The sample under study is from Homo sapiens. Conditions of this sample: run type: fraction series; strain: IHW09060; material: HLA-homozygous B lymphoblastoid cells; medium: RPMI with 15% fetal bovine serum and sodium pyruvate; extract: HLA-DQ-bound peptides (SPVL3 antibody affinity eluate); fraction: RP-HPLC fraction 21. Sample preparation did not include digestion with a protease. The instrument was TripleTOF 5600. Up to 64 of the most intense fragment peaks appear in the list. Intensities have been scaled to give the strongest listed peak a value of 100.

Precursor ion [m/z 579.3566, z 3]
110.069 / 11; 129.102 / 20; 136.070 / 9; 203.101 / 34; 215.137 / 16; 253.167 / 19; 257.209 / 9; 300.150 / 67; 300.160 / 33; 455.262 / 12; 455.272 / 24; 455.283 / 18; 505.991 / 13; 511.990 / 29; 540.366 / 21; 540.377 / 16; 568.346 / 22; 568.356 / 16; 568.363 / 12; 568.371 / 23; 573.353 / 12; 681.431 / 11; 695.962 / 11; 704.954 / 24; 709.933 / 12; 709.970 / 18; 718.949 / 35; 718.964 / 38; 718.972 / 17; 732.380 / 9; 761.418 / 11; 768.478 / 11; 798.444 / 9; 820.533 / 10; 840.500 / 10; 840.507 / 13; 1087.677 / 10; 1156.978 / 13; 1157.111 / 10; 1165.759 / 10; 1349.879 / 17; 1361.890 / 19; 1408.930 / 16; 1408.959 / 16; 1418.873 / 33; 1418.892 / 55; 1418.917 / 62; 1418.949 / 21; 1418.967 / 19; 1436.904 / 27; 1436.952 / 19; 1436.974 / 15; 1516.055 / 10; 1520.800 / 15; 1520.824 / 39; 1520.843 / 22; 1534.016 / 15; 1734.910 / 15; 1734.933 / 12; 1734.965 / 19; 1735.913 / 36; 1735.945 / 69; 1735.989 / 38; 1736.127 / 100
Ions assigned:
| m/z | ion |
|---|---|
| 203.101 | y2 |
| 253.167 | b2-NH3 |
| 300.160 | y3 |
| 455.272 | b4 |
| 540.366 | a5 |
| 568.356 | b5 |
| 573.353 | precursor-H2O(3+) |
| 681.431 | b6 |
| 709.933 | b13-H2O(2+) |
| 718.964 | b13(2+) |
| 768.478 | b7 |
| 840.500 | y8 |
| 1165.759 | b10 |
| 1349.879 | b12 |
| 1408.930 | a13 |
| 1418.892 | b13-H2O |
| 1436.904 | b13 |
| 1534.016 | b14 |
Top candidate: IRGQILSKLRLASPPS (high, 99%)
Molecular formula: C77H138N24O21; Calculated monoisotopic mass: 1735.0468 Da; Error: +0.7 ppm; From protein: Transforming growth factor beta-1 proprotein (TGFB1, P01137); Residues: 49-64; Protein's organism: Homo sapiens